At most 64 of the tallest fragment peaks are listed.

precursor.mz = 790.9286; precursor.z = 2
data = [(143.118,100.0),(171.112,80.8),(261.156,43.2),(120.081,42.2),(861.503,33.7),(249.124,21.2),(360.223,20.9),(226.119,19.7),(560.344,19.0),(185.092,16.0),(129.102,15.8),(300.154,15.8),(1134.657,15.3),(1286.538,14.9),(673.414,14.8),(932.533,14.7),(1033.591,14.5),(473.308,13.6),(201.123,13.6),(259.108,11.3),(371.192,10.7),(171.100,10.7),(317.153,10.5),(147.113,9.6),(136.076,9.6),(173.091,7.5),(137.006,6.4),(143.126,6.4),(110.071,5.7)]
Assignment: GIEFTTASTLSLVNK
Posterior probability: 0.99
PTMs: none
Elemental formula: C70H117N17O24
Calculated mass: 1579.8457 Da
Share of listed intensity explained: 80%
Bond coverage: 12 of 14
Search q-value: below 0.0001
Explained peaks: 147.113: y1+ | 261.156: y2+ | 360.223: y3+ | 473.308: y4+ | 560.344: y5+ | 673.414: y6+ | 861.503: y8+ | 932.533: y9+ | 1033.591: y10+ | 1134.657: y11+ | 171.112: b2+ | 300.154: b3+ | 129.102: y1-H2O+ | 143.118: a2+ | 173.091: int TA | 201.123: int LS | 249.124: int FT | 120.081: F immonium

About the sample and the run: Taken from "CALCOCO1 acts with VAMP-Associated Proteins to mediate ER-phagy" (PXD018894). Material from Homo sapiens was analysed. Sample conditions: strain: Flp-In T-REx HEK293; material: cell lysate; genotype: stable expression of EGFP-CALCOCO1; treatment: bait: EGFP-CALCOCO1; extract: GFP immunoprecipitate. Proteolysis: trypsin. Fragmentation was carried out by HCD, with Q Exactive as the instrument.